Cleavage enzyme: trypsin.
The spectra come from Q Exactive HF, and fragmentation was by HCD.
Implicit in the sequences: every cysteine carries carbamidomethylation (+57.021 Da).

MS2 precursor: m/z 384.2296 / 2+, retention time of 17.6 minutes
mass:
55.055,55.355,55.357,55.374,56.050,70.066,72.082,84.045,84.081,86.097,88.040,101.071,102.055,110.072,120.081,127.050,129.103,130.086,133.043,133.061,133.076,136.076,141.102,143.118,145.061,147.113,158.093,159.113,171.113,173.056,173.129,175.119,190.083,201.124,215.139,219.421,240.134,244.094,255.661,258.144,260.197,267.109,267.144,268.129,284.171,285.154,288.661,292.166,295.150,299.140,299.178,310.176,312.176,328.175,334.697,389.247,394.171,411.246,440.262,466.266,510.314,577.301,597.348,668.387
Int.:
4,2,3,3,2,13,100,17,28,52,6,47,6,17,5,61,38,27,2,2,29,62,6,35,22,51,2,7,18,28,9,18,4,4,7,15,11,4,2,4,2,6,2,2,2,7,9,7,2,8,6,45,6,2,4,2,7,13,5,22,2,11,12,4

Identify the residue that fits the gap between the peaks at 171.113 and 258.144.
The peaks are 87.031 apart, matching serine (S) with residue mass 87.032.

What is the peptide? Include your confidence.
VASVVHR
ID confidence: firm, 99%

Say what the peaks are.
72.082 [imm(V)], 110.072 [imm(H)], 143.118 [a2], 158.093 [y1-NH3], 171.113 [b2], 175.119 [y1], 240.134 [b3-H2O], 255.661 [y4 2+], 258.144 [b3], 295.150 [y2-NH3], 299.178 [y5 2+], 312.176 [y2], 334.697 [y6 2+], 411.246 [y3], 510.314 [y4], 597.348 [y5], 668.387 [y6]

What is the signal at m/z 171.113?
m/z 171.113 = b2; the first 2 residues (VA), charge 1+.

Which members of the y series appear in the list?
y1, y2, y3, y4, y5 and y6.